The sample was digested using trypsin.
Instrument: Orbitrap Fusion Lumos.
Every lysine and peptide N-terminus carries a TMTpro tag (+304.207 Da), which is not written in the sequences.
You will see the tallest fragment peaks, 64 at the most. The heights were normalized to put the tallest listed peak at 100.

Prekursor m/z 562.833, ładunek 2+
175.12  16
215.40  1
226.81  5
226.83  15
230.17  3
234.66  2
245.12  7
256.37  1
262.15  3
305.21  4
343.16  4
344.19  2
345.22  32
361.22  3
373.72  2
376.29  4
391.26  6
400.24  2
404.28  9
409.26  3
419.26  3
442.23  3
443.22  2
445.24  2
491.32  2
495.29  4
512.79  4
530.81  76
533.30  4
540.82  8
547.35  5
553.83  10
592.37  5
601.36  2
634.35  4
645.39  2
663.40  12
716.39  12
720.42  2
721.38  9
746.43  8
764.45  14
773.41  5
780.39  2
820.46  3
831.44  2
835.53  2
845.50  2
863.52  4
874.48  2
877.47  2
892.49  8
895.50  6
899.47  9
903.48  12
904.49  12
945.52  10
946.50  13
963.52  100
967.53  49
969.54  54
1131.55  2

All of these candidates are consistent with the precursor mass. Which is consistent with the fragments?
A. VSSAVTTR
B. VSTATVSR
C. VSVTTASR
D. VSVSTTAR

Answer: B
The b and y ions that match come to 5 for A, 12 for B, 7 for C and 5 for D.

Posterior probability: 99%
Matched peaks:
  175.12 y1
  245.12 y2-NH3
  262.15 y2
  305.21 intact tag
  344.19 y3-NH3
  361.22 y3
  376.29 a1
  404.28 b1
  445.24 y4-NH3
  491.32 b2
  533.30 y5
  553.83 precursor-H2O++
  592.37 b3
  634.35 y6
  645.39 b4-H2O
  663.40 b4
  721.38 y7
  746.43 b5-H2O
  764.45 b5
  835.53 a6
  845.50 b6-H2O
  863.52 b6